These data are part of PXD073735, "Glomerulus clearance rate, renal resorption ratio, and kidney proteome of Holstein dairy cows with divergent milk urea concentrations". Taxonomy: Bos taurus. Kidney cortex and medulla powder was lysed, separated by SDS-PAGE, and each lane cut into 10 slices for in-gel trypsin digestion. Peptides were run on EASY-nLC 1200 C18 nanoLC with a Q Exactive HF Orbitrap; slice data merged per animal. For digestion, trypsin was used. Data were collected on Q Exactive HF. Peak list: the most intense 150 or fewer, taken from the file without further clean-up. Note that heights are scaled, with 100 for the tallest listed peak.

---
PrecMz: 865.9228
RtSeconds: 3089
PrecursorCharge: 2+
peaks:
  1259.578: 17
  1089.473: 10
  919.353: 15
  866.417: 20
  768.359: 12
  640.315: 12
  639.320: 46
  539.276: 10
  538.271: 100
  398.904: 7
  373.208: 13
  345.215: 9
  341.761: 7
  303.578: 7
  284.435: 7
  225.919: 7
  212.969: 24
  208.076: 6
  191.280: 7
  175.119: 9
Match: TTGLVGLAVC[+47.9847]ETPHER, probability 0.90
Calculated mass: 1729.8305 Da
Precursor error: +0.3 ppm
Matched intensity: 70%
Bonds covered: 8 of 15
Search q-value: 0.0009
Species: Bos taurus
Precursor neutral mass: 1729.831 Da
Ion assignments: 175.119 y1, 538.271 y4, 639.320 y5, 768.359 y6, 919.353 y7, 1089.473 y9, 1259.578 y11, 373.208 b4, 345.215 a4, 539.276 y4 isotope